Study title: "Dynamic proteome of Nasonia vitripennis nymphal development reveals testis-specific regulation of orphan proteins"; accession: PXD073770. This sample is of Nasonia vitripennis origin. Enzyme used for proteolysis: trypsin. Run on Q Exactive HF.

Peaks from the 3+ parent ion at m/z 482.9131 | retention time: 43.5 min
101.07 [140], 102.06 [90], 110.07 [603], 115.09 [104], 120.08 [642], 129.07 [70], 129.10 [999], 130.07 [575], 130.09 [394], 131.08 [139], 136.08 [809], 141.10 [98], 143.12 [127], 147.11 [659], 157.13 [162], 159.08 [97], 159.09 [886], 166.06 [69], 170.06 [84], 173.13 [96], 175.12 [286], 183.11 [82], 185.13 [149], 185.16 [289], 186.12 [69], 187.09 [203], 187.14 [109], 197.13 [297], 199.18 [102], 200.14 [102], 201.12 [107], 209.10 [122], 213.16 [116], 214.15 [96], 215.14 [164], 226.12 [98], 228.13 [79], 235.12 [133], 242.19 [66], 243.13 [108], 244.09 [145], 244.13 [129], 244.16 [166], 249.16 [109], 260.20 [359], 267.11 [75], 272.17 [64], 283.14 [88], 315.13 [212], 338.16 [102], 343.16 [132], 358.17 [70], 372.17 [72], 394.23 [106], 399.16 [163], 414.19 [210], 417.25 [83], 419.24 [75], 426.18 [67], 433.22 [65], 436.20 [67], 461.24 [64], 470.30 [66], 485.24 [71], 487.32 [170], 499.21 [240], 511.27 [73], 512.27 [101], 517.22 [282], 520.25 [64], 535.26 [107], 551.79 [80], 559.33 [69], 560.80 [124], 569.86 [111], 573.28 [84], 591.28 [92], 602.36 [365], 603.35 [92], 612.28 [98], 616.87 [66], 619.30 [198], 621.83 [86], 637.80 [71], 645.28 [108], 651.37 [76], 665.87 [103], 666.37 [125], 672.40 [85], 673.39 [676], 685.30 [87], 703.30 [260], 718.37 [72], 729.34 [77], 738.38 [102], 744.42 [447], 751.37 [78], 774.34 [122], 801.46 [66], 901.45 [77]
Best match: KDDGTWAADQVIK
Match probability: 0.99
Mods: none
Chemical formula: C63H99N17O22
Precursor mass error: +1.7 ppm
Bond coverage: 8 of 12
Measured neutral mass: 1445.717 Da
Identified fragments:
101.07 → Q immonium
129.10 → y1-H2O
130.09 → y1-NH3
147.11 → y1
159.09 → W immonium
226.12 → b2-H2O
242.19 → y2-H2O
244.13 → b2
244.16 → y4 2+
260.20 → y2
315.13 → int ADQ
343.16 → int DQV
414.19 → int ADQV
470.30 → y4-NH3
487.32 → y4
499.21 → b5-H2O
517.22 → b5
602.36 → y5
673.39 → y6
685.30 → b6-H2O
703.30 → b6
744.42 → y7
774.34 → b7